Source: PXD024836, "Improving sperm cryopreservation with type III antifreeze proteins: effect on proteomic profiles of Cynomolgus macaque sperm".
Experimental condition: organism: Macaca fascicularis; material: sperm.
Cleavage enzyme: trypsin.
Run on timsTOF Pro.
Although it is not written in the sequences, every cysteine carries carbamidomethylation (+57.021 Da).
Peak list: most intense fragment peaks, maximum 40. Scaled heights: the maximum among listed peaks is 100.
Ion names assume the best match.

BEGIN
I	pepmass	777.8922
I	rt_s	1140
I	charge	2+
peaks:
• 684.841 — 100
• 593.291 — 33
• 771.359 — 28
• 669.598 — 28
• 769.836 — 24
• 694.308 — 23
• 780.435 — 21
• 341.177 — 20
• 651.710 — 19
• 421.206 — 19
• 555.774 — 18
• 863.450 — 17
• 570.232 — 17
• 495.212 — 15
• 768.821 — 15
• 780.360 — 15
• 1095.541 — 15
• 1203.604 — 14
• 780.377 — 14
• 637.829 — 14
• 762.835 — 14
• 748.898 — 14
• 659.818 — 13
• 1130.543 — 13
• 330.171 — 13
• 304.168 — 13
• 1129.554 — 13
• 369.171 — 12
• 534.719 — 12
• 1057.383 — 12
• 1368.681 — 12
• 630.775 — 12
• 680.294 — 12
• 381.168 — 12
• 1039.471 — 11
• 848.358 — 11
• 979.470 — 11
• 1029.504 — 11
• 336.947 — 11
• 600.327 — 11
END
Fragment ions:
m/z 684.841: y13 2+
m/z 863.450: y8
m/z 1129.554: y10
m/z 1368.681: y13
Match: SVPAAEHSTITAWGK
Confidence: toss-up, 40%
Neutral mass: 1553.770 Da